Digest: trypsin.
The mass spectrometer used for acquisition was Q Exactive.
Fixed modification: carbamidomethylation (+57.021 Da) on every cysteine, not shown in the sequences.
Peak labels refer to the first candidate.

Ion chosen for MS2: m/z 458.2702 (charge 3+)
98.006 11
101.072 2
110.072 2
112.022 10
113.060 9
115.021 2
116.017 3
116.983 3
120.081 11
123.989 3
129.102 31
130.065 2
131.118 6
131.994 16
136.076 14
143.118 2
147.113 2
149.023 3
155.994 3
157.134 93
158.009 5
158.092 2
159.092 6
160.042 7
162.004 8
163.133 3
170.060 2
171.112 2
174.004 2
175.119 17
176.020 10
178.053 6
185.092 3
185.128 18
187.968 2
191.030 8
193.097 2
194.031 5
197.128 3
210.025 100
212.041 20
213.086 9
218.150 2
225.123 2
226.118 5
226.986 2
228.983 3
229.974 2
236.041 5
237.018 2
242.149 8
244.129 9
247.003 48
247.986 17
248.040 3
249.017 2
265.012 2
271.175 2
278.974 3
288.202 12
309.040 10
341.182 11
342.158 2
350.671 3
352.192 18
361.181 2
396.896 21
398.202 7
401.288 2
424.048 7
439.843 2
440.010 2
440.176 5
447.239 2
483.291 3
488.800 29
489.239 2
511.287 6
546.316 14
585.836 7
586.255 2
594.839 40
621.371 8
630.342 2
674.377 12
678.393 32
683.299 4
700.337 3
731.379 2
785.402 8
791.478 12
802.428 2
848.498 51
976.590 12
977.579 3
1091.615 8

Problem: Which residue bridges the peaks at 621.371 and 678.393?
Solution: Peak-to-peak difference 57.022; matches glycine (G), residue mass 57.021.

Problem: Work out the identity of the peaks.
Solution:
- y1, 175.119
- y2, 288.202
- y3, 401.288
- y5, 621.371
- y6, 678.393
- y7, 791.478
- y8, 848.498
- y9, 976.590
- y9++, 488.800
- y10, 1091.615
- y10++, 546.316
- y11++, 594.839
- y11+++, 396.896
- b2, 185.128
- y1-NH3, 158.092
- y2-NH3, 271.175
- y11-H2O++, 585.836
- a2, 157.134
- internal PDK, 341.182
- internal PDKG, 398.202
- internal PDKGL, 511.287
- immonium Y, 136.076

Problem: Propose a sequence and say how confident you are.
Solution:
1. AIPDKGLGYGLLR: 0.99